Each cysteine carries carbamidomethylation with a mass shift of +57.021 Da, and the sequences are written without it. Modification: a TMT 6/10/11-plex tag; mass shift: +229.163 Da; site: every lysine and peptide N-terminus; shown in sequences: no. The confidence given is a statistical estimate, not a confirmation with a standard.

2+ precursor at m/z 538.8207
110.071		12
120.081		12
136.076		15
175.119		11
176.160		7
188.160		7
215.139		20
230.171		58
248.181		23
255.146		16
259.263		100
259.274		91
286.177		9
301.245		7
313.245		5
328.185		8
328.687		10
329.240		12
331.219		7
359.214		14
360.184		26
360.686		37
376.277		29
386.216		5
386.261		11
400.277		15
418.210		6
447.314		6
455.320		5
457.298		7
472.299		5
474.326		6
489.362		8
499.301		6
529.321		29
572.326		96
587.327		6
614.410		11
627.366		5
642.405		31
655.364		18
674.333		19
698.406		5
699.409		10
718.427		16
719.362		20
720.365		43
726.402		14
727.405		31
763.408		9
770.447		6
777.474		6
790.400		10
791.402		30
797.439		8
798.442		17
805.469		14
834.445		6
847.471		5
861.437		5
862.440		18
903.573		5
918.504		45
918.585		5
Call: ELGIYPR
Probability: 0.90
Mods: only the fixed ones
Formula: C47[13C]4H82N11[15N]O13
Error: +3.7 ppm
Share of listed intensity explained: 21%
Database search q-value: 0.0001
From protein: Transcription termination/antitermination protein NusA (nusA, P32727)
Location: 345-351
Taxon: Bacillus subtilis
Fragment matches: 136.08 = Y immonium, 175.12 = y1, 230.17 = intact tag, 255.15 = y2-NH3, 331.22 = a1, 359.21 = b1, 418.21 = y3-NH3, 472.30 = b2, 529.32 = b3, 614.41 = a4, 642.41 = b4, 718.43 = y6, 777.47 = a5, 805.47 = b5

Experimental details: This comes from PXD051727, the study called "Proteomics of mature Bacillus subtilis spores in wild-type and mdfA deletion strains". Source organism: Bacillus subtilis PY79. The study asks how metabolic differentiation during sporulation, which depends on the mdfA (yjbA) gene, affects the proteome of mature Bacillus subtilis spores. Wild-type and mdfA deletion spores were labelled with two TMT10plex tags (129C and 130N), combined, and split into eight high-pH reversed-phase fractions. Sample conditions: strain: PY79; material: mature spores; extract: high pH reversed-phase peptide fraction; fraction: 4. Proteins were proteolysed with trypsin. MS used: Orbitrap Fusion.